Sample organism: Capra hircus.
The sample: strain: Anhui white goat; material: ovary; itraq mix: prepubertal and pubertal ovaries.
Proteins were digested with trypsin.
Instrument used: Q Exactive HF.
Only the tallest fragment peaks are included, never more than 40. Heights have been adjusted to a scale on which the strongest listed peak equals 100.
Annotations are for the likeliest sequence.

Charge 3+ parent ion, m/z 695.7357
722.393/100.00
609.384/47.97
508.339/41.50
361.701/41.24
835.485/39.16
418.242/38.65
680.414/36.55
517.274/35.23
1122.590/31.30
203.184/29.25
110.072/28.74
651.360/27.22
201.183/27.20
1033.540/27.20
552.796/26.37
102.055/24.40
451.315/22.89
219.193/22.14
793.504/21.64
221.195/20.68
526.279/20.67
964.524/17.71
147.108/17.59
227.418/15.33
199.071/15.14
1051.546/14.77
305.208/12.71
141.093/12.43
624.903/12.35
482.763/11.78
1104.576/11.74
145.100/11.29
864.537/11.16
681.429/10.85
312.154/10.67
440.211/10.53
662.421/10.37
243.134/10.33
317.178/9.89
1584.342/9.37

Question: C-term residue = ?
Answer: It is lysine (K).

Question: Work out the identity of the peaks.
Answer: y1 (451.315); y2 (508.339); y3 (609.384); y4 (680.414); y5 (793.504); y6 (864.537); b4 (651.360); b5 (722.393); b6 (835.485); b7 (964.524); b8 (1051.546); b9 (1122.590); y4-H2O (662.421); b8-H2O (1033.540); b9-H2O (1104.576); internal LE (243.134); immonium E (102.055); whole tag (305.208)

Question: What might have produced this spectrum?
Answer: [iTRAQ8plex]-STTGALESAVAIATGK[iTRAQ8plex]
How sure: high
Runners-up: none in contention

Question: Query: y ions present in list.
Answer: y1, y2, y3, y4, y5 and y6.

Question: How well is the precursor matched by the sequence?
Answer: m/z (calc) = 695.7386; error = -4.1 ppm.

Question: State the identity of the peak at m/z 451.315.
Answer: The peak at m/z 451.315 belongs to y1, i.e. the last residue (K), charge 1+.

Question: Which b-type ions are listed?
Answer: b4, b5, b6, b7, b8 and b9.